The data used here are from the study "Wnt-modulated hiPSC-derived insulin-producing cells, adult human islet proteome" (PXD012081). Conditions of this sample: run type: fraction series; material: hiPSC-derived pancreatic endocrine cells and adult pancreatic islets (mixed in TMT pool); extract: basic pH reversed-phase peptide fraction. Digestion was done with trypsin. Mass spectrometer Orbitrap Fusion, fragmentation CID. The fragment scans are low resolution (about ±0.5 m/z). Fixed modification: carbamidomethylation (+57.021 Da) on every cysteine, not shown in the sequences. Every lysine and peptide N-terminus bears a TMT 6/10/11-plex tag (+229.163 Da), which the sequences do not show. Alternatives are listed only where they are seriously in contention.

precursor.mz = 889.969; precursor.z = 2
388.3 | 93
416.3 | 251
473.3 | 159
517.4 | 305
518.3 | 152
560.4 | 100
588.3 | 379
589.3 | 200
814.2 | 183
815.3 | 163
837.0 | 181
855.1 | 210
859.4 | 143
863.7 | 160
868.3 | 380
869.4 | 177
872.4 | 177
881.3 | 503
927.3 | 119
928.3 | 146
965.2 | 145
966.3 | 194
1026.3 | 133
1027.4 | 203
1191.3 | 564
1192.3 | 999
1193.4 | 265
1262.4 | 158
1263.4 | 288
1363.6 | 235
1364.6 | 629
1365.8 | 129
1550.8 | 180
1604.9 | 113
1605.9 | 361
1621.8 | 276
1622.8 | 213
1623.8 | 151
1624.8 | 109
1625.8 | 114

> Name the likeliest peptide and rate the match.
WTAPELVTSFQDR
How sure: 0.99
Close rivals: -

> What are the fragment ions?
388.3	a1
416.3	b1
517.4	b2
560.4	a3
588.3	b3
814.2	b5
881.3	p-H2O^2
927.3	b6
965.2	y8
1026.3	b7
1191.3	y10
1262.4	y11
1363.6	y12
1604.9	b12